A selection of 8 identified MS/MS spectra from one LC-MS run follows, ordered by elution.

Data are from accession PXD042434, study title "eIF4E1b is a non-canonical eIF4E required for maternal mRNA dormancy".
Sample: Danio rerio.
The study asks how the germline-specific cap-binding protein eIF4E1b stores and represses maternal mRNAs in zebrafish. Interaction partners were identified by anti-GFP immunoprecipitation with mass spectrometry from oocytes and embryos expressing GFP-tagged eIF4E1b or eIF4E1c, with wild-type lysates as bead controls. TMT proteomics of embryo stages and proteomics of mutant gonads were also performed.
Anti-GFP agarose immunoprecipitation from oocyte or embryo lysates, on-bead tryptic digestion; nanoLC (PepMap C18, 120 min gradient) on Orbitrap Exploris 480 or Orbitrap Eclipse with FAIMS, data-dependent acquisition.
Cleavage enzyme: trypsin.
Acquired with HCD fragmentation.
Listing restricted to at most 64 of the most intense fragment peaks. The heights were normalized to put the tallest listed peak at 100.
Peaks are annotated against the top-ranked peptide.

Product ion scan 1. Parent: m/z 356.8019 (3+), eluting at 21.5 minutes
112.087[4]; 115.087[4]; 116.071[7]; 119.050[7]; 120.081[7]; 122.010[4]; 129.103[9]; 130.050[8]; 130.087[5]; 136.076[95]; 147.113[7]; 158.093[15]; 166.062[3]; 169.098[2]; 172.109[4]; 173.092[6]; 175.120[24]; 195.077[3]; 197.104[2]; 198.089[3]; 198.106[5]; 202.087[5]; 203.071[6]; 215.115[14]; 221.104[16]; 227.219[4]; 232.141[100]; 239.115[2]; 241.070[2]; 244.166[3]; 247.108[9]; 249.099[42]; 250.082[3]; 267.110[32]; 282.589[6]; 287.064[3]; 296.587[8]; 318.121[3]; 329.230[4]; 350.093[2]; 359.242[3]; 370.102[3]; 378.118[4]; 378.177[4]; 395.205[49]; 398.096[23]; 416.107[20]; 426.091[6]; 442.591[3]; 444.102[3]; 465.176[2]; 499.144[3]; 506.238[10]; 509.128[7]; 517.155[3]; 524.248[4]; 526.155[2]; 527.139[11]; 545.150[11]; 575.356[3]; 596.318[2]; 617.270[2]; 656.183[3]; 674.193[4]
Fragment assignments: 112.087 (imm. R-NH3), 136.076 (imm. Y), 158.093 (y1-NH3), 175.120 (y1), 198.106 (y3^2), 215.115 (y2-NH3), 232.141 (y2), 239.115 (a2), 249.099 (b2-H2O), 267.110 (b2), 287.064 (internal HC[+45.9877]), 378.177 (y3-NH3), 395.205 (y3), 398.096 (b3-H2O), 416.107 (b3), 506.238 (y4-H2O), 517.155 (a4), 524.248 (y4), 527.139 (b4-H2O), 545.150 (b4), 656.183 (b5-H2O), 674.193 (b5)
Proposed sequence: EHC[+45.9877]EEYGR
Assignment confidence: 90%
Protein's organism: Danio rerio

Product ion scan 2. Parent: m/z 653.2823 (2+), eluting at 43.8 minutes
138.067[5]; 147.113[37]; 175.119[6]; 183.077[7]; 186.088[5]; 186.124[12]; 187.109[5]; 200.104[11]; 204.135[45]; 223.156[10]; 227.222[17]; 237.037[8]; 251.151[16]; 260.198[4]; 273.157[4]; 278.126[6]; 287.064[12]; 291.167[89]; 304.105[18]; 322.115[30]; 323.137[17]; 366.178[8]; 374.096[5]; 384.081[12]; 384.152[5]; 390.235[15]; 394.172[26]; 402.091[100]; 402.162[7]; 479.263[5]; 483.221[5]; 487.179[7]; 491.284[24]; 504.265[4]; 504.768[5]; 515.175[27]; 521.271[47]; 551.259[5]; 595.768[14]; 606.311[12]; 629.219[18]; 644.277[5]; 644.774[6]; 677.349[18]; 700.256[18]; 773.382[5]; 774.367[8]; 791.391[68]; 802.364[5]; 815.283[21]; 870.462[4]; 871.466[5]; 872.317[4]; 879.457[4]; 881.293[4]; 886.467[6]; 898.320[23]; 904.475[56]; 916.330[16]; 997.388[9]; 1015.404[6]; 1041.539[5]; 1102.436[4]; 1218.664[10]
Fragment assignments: 147.113 (y1), 186.088 (internal NA), 186.124 (y2-H2O), 187.109 (y2-NH3), 204.135 (y2), 223.156 (internal HL-CO), 237.037 (a2), 251.151 (internal HL), 273.157 (y3-H2O), 287.064 (internal C[+45.9877]H), 291.167 (y3), 374.096 (a3), 384.081 (b3-H2O), 390.235 (y4), 402.091 (b3), 402.162 (internal NADT), 487.179 (a4), 491.284 (y5), 515.175 (b4), 521.271 (y10^2), 595.768 (y11^2), 606.311 (y6), 629.219 (b5), 644.277 (prec-H2O^2), 644.774 (prec-NH3^2), 677.349 (y7), 700.256 (b6), 773.382 (y8-H2O), 774.367 (y8-NH3), 791.391 (y8), 815.283 (b7), 886.467 (y9-H2O), 898.320 (b8-H2O), 904.475 (y9), 916.330 (b8), 997.388 (b9-H2O), 1015.404 (b9), 1041.539 (y10), 1102.436 (b10)
Proposed sequence: DC[+45.9877]HLNADTVSGK
Assignment confidence: 90%
Protein's organism: Danio rerio

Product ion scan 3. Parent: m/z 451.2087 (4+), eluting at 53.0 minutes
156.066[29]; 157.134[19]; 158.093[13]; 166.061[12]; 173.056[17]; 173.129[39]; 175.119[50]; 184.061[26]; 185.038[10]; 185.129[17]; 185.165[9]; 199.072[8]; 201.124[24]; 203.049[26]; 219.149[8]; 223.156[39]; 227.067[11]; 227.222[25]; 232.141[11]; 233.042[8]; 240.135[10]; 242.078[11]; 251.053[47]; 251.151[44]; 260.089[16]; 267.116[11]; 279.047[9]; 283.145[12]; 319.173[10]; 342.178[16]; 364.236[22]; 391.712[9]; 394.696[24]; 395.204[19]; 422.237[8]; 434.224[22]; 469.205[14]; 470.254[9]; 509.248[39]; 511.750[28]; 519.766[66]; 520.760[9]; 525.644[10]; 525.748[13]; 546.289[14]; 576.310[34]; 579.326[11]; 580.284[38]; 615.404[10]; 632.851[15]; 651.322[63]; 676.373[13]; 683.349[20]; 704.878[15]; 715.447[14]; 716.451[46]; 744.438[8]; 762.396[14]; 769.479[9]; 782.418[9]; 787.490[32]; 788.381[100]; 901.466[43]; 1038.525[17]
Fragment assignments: 158.093 (y1-NH3), 173.056 (internal DG), 173.129 (internal SL-CO), 175.119 (y1), 201.124 (internal SL), 223.156 (internal IH-CO), 232.141 (y2), 242.078 (internal DGS-H2O), 251.053 (a2), 251.151 (internal IH), 260.089 (internal DGS), 279.047 (b2), 364.236 (internal LIH), 394.696 (y7^2), 395.204 (y3), 422.237 (y11^3), 470.254 (y13^3), 509.248 (y4), 519.766 (y9^2), 576.310 (y10^2), 580.284 (y5), 632.851 (y11^2), 651.322 (y6), 676.373 (y12^2), 704.878 (y13^2), 762.396 (y14^2), 788.381 (y7), 901.466 (y8), 1038.525 (y9)
Proposed sequence: C[+45.9877]EDGSLIHIHAANYGR
Assignment confidence: 90%

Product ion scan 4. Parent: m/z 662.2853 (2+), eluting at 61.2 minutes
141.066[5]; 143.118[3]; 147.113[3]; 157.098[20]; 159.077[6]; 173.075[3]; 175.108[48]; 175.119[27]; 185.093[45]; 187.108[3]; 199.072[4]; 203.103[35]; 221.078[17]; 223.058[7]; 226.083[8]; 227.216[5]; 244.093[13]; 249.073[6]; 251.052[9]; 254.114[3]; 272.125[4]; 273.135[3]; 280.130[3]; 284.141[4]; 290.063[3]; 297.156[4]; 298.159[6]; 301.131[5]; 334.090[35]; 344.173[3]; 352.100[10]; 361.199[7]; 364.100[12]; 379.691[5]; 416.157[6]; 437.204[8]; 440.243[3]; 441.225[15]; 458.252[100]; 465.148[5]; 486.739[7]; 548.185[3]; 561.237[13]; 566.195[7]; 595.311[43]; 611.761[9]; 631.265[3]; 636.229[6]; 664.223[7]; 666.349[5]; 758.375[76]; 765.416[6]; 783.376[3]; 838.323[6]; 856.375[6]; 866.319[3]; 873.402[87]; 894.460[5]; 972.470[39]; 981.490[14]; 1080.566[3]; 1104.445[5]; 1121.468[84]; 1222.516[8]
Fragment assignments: 175.108 (a2), 175.119 (y1), 185.093 (b2-H2O), 203.103 (b2), 221.078 (internal C[+45.9877]V-CO), 223.058 (internal TC[+45.9877]-CO), 249.073 (internal C[+45.9877]V), 251.052 (internal TC[+45.9877]), 273.135 (internal YH-CO), 284.141 (internal PW), 301.131 (internal YH), 334.090 (b3-H2O), 344.173 (y2-NH3), 352.100 (b3), 361.199 (y2), 364.100 (internal C[+45.9877]VD), 379.691 (y5^2), 416.157 (internal DYH), 437.204 (y6^2), 440.243 (y3-H2O), 441.225 (y3-NH3), 458.252 (y3), 465.148 (internal TC[+45.9877]VD), 486.739 (y7^2), 548.185 (b5-H2O), 561.237 (y8^2), 566.195 (b5), 595.311 (y4), 611.761 (y9^2), 758.375 (y5), 838.323 (a7), 856.375 (y6-NH3), 866.319 (b7), 873.402 (y6), 972.470 (y7), 1104.445 (y8-NH3), 1121.468 (y8), 1222.516 (y9)
Proposed sequence: TTC[+45.9877]VDYHPWR
Assignment confidence: 90%
Protein's organism: Danio rerio

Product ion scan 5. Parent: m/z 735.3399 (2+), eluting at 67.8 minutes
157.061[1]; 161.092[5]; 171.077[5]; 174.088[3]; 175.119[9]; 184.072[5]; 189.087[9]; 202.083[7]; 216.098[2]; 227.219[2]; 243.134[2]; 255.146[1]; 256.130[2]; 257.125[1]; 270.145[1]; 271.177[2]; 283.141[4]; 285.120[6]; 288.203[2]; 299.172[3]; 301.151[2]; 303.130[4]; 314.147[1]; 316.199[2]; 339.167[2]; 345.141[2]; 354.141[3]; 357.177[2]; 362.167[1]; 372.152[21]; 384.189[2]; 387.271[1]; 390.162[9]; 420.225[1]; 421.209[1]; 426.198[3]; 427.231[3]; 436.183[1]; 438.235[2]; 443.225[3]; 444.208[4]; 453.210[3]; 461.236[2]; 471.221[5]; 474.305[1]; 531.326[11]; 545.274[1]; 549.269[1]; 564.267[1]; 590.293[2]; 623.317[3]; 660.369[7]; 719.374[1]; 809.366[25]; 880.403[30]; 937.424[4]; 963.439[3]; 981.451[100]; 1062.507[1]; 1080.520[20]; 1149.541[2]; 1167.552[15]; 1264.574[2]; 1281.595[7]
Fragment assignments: 161.092 (a2), 171.077 (b2-H2O), 174.088 (internal NS-CO), 175.119 (y1), 184.072 (internal NS-H2O), 189.087 (b2), 202.083 (internal NS), 216.098 (internal TN), 271.177 (y2-NH3), 283.141 (internal NSV-H2O), 285.120 (b3-H2O), 288.203 (y2), 301.151 (internal NSV), 303.130 (b3), 362.167 (a4), 372.152 (b4-H2O), 387.271 (y3), 390.162 (b4), 471.221 (b5-H2O), 474.305 (y4), 531.326 (y5), 660.369 (y6), 809.366 (y7), 880.403 (y8), 963.439 (y9-H2O), 981.451 (y9), 1062.507 (y10-H2O), 1080.520 (y10), 1149.541 (y11-H2O), 1167.552 (y11), 1264.574 (y12-NH3), 1281.595 (y12)
Proposed sequence: STNSVTAC[+45.9877]EGSVLR
Assignment confidence: 90%

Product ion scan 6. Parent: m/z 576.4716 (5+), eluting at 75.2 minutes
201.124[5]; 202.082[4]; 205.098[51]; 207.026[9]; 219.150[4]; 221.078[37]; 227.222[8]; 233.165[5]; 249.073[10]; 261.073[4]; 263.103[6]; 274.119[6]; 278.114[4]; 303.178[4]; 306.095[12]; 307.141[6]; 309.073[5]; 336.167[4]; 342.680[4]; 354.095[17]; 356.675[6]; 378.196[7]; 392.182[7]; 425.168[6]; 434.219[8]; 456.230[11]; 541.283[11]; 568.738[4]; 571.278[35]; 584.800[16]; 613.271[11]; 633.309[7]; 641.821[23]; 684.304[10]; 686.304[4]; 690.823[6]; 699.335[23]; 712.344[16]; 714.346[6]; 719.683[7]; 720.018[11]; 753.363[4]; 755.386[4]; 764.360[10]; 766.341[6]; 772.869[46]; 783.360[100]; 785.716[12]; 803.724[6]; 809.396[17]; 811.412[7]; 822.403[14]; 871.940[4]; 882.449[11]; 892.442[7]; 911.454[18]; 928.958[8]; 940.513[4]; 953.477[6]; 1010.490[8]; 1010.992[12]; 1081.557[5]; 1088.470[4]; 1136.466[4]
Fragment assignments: 202.082 (internal NS), 205.098 (b2), 207.026 (internal GC[+45.9877]), 221.078 (internal C[+45.9877]V-CO), 249.073 (internal C[+45.9877]V), 263.103 (internal FD), 278.114 (internal YN), 303.178 (y2), 306.095 (internal GC[+45.9877]V), 336.167 (internal PTH), 354.095 (b3), 392.182 (y6^2), 434.219 (y3), 456.230 (y7^2), 541.283 (y9^2), 568.738 (b10^2), 571.278 (y4), 584.800 (y10^2), 613.271 (internal PTHYN), 633.309 (y11-NH3^2), 641.821 (y11^2), 686.304 (y5), 690.823 (y12-NH3^2), 699.335 (y12^2), 712.344 (internal PTHYNV), 719.683 (y18^3), 720.018 (y18^3+i), 753.363 (y19^3), 764.360 (y13-NH3^2), 772.869 (y13^2), 783.360 (y6), 785.716 (y20^3), 809.396 (y21^3), 822.403 (y14^2), 871.940 (y15^2), 911.454 (y7), 928.958 (y16^2), 1010.490 (y17^2), 1010.992 (y17^2+i), 1081.557 (y9), 1136.466 (b10)
Proposed sequence: FGC[+45.9877]VAPTHYNVVFDNSGLKPDHMQR
Assignment confidence: 90%
Protein's organism: Danio rerio

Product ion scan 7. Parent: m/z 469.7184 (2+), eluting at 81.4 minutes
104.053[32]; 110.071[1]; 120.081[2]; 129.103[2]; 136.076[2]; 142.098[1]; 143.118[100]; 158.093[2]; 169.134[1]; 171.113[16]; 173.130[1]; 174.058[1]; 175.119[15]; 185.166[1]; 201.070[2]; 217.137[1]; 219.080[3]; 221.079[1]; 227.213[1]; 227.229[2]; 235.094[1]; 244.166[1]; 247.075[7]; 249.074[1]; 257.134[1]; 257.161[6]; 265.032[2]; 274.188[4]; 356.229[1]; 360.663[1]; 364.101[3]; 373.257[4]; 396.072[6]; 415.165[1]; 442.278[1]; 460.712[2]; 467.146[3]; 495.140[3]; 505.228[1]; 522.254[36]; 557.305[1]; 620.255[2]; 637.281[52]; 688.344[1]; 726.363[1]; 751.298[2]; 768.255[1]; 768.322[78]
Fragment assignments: 104.053 (imm. M), 143.118 (a2), 158.093 (y1-NH3), 171.113 (b2), 175.119 (y1), 219.080 (internal MD-CO), 221.079 (internal C[+45.9877]V-CO), 247.075 (internal MD), 249.074 (internal C[+45.9877]V), 257.161 (y2-NH3), 265.032 (internal DC[+45.9877]), 274.188 (y2), 356.229 (y3-NH3), 364.101 (internal DC[+45.9877]V), 373.257 (y3), 396.072 (internal MDC[+45.9877]), 460.712 (prec-H2O^2), 495.140 (internal MDC[+45.9877]V), 505.228 (y4-NH3), 522.254 (y4), 620.255 (y5-NH3), 637.281 (y5), 751.298 (y6-NH3), 768.322 (y6)
Proposed sequence: GIMDC[+45.9877]VVR
Assignment confidence: 90%
Protein's organism: Danio rerio

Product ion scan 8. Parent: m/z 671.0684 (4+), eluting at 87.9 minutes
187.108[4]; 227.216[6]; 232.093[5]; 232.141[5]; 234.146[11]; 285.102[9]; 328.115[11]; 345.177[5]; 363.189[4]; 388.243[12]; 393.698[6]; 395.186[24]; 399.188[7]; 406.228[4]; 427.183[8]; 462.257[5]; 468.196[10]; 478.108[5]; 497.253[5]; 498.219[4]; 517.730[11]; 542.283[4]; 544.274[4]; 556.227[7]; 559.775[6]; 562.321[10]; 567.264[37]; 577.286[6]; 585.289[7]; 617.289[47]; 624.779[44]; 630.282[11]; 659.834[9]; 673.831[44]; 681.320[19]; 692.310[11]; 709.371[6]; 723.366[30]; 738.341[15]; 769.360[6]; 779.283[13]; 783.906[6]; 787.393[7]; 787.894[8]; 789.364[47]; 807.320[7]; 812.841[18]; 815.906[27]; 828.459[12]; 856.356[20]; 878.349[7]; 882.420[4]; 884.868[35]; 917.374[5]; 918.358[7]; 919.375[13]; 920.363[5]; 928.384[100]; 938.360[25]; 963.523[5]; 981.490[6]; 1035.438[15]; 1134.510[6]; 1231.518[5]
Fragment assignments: 234.146 (y2), 285.102 (b2), 328.115 (internal PDD), 345.177 (y3-H2O), 363.189 (y3), 395.186 (y7^2), 427.183 (internal PDDV), 462.257 (y4), 497.253 (b4), 544.274 (b15^3), 556.227 (internal PDDVE), 559.775 (b10^2), 577.286 (y5), 617.289 (b11^2), 673.831 (b12^2), 692.310 (y6), 723.366 (b13^2), 787.393 (b14^2), 787.894 (b14^2+i), 789.364 (y7), 815.906 (b15^2), 882.420 (b8), 938.360 (y8), 981.490 (b9)
Proposed sequence: HM[+15.9949]LVEGAQVHDLVQGLC[+45.9877]PDDVESK
Assignment confidence: 90%
Protein's organism: Danio rerio